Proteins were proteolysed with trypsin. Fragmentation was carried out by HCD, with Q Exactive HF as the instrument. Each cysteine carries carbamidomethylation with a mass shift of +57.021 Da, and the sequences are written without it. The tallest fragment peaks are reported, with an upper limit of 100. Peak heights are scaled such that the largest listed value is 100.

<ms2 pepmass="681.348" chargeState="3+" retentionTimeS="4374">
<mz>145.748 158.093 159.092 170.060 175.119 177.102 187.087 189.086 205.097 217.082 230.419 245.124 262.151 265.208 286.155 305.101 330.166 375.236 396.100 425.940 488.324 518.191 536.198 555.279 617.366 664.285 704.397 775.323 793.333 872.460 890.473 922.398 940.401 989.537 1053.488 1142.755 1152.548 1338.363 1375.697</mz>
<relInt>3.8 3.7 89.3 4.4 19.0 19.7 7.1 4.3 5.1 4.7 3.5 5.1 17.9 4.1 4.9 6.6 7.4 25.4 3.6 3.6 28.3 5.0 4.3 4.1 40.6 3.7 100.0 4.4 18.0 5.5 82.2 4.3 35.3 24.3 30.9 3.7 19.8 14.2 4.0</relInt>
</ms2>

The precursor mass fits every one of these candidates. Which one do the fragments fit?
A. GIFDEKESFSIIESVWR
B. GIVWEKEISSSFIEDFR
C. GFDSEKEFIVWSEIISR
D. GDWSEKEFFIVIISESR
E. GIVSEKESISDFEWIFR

Best fit: C

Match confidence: firm
Labelled peaks:
- 158.093: y1-NH3+
- 159.092: immonium W
- 175.119: y1+
- 177.102: a2+
- 187.087: b2-H2O+
- 189.086: int. SE-CO
- 205.097: b2+
- 217.082: int. SE
- 245.124: y2-NH3+
- 262.151: y2+
- 286.155: int. VW
- 330.166: int. SEI
- 375.236: y3+
- 488.324: y4+
- 518.191: b5-H2O+
- 536.198: b5+
- 617.366: y5+
- 664.285: b6+
- 704.397: y6+
- 775.323: b7-H2O+
- 793.333: b7+
- 872.460: y7-H2O+
- 890.473: y7+
- 922.398: b8-H2O+
- 940.401: b8+
- 989.537: y8+
- 1053.488: b9+
- 1152.548: b10+